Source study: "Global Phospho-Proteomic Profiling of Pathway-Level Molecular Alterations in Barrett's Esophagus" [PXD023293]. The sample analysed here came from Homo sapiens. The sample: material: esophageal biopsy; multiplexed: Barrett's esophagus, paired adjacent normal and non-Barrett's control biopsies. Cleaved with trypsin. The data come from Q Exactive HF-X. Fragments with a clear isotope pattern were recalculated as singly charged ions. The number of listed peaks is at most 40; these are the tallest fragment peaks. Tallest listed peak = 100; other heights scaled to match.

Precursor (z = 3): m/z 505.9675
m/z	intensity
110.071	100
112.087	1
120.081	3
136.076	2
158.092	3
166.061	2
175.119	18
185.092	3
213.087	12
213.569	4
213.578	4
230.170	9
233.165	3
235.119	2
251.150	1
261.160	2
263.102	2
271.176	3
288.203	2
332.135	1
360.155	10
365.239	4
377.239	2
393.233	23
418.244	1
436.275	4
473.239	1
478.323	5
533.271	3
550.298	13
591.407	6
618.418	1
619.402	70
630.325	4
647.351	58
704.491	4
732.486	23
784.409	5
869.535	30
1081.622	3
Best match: (tmt)-YLLLHPDFLR
Match confidence: very high, 99%
Not ruled out: none close
PTMs: a TMT 6/10/11-plex tag on the N-terminus; Share of listed intensity explained: 89%; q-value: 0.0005; Protein match: Alpha-N-acetylgalactosaminide alpha-2,6-sialyltransferase 1 (ST6GALNAC1, Q9NSC7); Location: 488-497; Species: Homo sapiens; Measured neutral mass: 1514.881 Da
Labelled peaks: Imm-H 110.071, Imm-R-NH3 112.087, Imm-F 120.081, Imm-Y 136.076, y1-NH3 158.092, y1 175.119, int. PD-CO 185.092, int. PD 213.087, intact tag 230.170, int. FL-CO 233.165, int. HP 235.119, int. LH 251.150, int. FL 261.160, int. DF 263.102, y2-NH3 271.176, y2 288.203, int. PDF 360.155, a1 365.239, b1 393.233, y3-NH3 418.244, int. PDFL 473.239, a2 478.323, y4-NH3 533.271, y4 550.298, a3 591.407, b3 619.402, y5-NH3 630.325, y5 647.351, a4 704.491, b4 732.486, y6 784.409, b7 1081.622